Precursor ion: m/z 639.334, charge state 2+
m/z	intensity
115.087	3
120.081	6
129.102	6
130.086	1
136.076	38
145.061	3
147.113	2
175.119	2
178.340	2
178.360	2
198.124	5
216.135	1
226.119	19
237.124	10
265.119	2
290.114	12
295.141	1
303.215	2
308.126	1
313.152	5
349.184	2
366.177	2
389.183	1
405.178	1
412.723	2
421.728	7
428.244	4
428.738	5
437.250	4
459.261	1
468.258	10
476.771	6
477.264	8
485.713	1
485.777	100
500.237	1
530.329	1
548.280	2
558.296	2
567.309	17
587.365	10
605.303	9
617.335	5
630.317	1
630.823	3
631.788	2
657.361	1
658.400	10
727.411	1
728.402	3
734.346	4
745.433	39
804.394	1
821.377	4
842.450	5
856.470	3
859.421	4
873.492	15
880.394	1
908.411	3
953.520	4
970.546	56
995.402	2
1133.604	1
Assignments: 147.11 [y1], 303.22 [y2], 587.37 [y5], 658.40 [y6], 745.43 [y7], 873.49 [y8], 437.25 [y8++], 970.55 [y9], 485.78 [y9++], 1133.60 [y10], 567.31 [y10++], 145.06 [b1], 308.13 [b2], 405.18 [b3], 129.10 [y1-H2O], 130.09 [y1-NH3], 728.40 [y7-NH3], 856.47 [y8-NH3], 428.24 [y8-H2O++], 428.74 [y8-NH3++], 953.52 [y9-NH3], 476.77 [y9-H2O++], 477.26 [y9-NH3++], 290.11 [b2-H2O], 630.82 [parent-NH3++], 198.12 [int PQ-CO], 226.12 [int PQ], 295.14 [int PQS-H2O], 313.15 [int PQS], 389.18 [int YPQ], 136.08 [imm. Y]
Likeliest peptide: [Carbamyl]-TYPQSAGNIRK
Confidence: very likely
Modifications: carbamylation on the N-terminus
Formula: C54H88N18O18
Theoretical neutral mass: 1276.6524 Da
Share of listed intensity explained: 79%
Backbone bonds with an ion: 8 of 10
Order taken from the database: G7-I9

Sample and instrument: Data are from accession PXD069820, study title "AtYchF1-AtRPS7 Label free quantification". The sample was sourced from Arabidopsis thaliana. The digestion used trypsin. Peptides were fragmented with HCD and the spectra were recorded on Orbitrap Fusion Lumos.